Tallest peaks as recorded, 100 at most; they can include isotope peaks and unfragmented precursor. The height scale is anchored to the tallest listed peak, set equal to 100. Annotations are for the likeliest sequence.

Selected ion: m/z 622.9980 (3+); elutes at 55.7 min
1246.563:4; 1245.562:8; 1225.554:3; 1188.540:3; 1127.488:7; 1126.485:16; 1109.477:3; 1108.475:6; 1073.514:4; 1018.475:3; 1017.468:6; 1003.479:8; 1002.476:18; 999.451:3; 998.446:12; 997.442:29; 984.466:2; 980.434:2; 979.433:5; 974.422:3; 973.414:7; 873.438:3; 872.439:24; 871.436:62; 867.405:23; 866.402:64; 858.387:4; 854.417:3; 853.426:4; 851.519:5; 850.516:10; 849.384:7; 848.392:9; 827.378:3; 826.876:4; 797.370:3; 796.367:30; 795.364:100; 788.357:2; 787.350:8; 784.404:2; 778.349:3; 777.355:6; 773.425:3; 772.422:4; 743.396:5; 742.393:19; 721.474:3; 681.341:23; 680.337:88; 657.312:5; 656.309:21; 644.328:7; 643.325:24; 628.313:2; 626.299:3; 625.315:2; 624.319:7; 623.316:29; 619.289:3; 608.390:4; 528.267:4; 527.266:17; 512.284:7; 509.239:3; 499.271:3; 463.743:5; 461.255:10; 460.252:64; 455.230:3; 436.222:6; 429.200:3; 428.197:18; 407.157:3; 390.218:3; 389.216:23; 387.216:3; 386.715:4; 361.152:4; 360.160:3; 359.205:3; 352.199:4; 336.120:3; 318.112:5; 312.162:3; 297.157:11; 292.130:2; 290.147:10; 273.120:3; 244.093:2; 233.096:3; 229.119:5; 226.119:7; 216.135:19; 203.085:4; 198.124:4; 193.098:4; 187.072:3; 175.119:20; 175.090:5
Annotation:
mz,ion
175.12,y(1)
359.21,y(3)
509.24,y(9)^2+
608.39,b(5)
619.29,y(5)
721.47,b(6)
849.38,y(7)
850.52,b(7)
851.52,b(7) iso1
1017.47,y(9)
1018.48,y(9) iso1
Sequence: LRPQLLEPATEEMPSR - probable
Modifications: none
Elemental formula: C80H135N23O26S
Calculated monoisotopic mass: 1865.9669 Da
Matched intensity: 6%
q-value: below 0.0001
Measured neutral mass: 1865.972 Da
Order taken from the database: L1-L5, P8-A9, T10-E11, E12-M13, P14-S15
Likely interfering peptide: SKPGAAMVEMADGYAVDR (3+), giving b(2) 216.14, y(2) 290.15, y(3) 389.22, y(4) 460.25, b(6) 512.28, y(5) 623.32, b(7) 643.33, y(6) 680.34, b(8) 742.39, y(7) 795.36, y(8) 866.40, b(9) 871.44, y(9) 997.44, b(10) 1002.48, b(11) 1073.51, y(10) 1126.49, b(12) 1188.54, y(11) 1225.55, b(13) 1245.56

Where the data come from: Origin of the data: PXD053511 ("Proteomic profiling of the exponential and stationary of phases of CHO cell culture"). Source species: Cricetulus griseus. The sample: strain: CHO-K1GS (non-antibody producing); material: cell pellet; medium: CD FortiCHO with 4 mM L-glutamine; treatment: cycloheximide before harvest; dose: 100 µg/ml for 5 min; time: 96 h (exponential phase). The protease here was trypsin. Measured on Orbitrap Eclipse (HCD).